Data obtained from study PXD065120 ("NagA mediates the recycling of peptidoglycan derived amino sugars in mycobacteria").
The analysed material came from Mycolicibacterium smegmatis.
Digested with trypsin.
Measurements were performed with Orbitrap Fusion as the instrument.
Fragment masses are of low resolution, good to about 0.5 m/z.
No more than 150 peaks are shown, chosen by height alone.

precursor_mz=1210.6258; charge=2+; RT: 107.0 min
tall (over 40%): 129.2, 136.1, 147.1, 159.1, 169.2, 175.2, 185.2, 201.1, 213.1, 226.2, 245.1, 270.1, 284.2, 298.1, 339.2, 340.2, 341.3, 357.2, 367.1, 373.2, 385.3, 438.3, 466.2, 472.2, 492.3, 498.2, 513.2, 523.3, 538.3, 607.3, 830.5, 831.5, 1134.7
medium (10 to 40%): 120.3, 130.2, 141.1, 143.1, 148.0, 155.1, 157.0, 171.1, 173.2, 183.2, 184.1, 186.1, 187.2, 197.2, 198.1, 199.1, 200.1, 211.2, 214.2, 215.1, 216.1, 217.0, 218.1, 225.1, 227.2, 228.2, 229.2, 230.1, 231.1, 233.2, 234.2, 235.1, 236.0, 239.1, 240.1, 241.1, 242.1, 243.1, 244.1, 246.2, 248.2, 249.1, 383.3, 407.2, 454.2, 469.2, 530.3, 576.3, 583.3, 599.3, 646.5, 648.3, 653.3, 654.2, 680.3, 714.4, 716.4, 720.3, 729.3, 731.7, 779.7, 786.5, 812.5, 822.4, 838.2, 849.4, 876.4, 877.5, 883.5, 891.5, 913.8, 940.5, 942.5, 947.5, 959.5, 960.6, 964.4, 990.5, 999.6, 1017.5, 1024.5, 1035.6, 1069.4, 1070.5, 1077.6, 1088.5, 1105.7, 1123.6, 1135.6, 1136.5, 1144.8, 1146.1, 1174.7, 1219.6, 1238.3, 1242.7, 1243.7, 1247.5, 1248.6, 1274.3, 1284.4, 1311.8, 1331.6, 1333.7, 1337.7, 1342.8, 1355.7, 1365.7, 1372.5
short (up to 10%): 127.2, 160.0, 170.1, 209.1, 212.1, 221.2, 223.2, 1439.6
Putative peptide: YKDLQDIIAILGIDELSEEDK
Match probability: 99%
Theoretical neutral mass: 2419.2370 Da
Bonds covered: 12 of 20
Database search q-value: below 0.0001
Protein: ATP synthase subunit beta (atpD, A0R200)
Protein's organism: Mycolicibacterium smegmatis
Peaks accounted for:
- y1-H2O, 129.2
- y1, 147.1
- y5, 607.3
- y10, 1134.7
- b3, 407.2
- b5, 648.3
- y7, 849.4
- y8, 964.4
- y2-H2O, 244.1
- y6, 720.3
- y13++, 716.4
- b7, 876.4
- y9, 1077.6
- y11, 1247.5